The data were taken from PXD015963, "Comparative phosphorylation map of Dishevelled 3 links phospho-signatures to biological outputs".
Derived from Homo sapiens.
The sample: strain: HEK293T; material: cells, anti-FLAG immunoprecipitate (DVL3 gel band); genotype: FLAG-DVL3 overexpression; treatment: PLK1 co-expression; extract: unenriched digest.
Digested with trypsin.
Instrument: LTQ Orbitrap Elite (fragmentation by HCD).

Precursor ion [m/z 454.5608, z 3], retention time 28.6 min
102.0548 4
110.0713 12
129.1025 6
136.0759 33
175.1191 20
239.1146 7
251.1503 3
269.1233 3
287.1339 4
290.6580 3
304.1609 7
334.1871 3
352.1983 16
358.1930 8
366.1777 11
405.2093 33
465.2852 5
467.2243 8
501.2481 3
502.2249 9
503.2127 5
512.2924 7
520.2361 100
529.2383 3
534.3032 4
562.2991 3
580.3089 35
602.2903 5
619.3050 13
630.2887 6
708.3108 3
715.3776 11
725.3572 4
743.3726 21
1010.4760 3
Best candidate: LTHLDYVDTER - 99%
Modifications: none; Formula: C59H92N16O21; Monoisotopic mass: 1360.6623 Da; Matched intensity: 89%; Bonds covered: 8 of 10; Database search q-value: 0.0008; From protein: Exportin-1 (XPO1, O14980); Location: 464-474; Specificity: one end was not made by the enzyme; Order taken from the database: L1-H3
Fragment ions: 175.1191 y1, 304.1609 y2, 405.2093 y3, 520.2361 y4, 619.3050 y5, 1010.4760 y8, 352.1983 b3, 465.2852 b4, 580.3089 b5, 290.6580 b5++, 743.3726 b6, 287.1339 y2-NH3, 502.2249 y4-H2O, 503.2127 y4-NH3, 334.1871 b3-H2O, 562.2991 b5-H2O, 725.3572 b6-H2O, 715.3776 a6, 239.1146 int. TH, 251.1503 int. HL, 366.1777 int. HLD, 467.2243 int. THLD, 529.2383 int. HLDY, 102.0548 imm(E), 110.0713 imm(H), 136.0759 imm(Y)